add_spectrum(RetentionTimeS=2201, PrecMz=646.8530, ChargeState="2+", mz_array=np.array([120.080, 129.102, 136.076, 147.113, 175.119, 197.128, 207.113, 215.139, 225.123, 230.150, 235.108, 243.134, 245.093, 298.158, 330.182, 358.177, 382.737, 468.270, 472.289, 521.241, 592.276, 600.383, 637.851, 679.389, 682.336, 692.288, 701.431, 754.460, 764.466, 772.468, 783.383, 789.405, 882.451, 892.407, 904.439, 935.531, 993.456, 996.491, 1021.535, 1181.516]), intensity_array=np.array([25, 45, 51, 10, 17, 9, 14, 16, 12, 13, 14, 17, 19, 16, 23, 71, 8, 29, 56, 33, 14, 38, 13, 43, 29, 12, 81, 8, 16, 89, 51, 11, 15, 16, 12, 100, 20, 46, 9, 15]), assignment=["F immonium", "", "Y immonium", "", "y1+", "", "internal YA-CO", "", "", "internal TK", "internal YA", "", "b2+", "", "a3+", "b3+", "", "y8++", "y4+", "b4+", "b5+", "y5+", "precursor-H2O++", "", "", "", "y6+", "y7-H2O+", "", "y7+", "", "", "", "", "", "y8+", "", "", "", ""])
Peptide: FD(-h2o)IYATKPLSR, 0.90
Modifications: dehydration on D2
Formula: C61H93N15O16
Calculated mass: 1291.6925 Da
Matched intensity: 62%
Bond coverage: 7 of 10
Protein match: Peptidase family M4, thermolysin (Fjoh_0886, A5FLJ5)
Position in protein: 193-203
Precursor neutral mass: 1291.691 Da
Residues the ladder does not order: F1-D2, P8-S10

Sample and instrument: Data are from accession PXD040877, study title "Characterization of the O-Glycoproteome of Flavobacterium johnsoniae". The sample is from Flavobacterium johnsoniae UW101. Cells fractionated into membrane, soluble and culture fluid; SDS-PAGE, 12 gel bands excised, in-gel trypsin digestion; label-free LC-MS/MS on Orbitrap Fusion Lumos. Conditions of this sample: strain: UW101; extract: SDS-PAGE gel bands, trypsin digest. Proteolytic enzyme: trypsin. Which instrument? Orbitrap Fusion Lumos.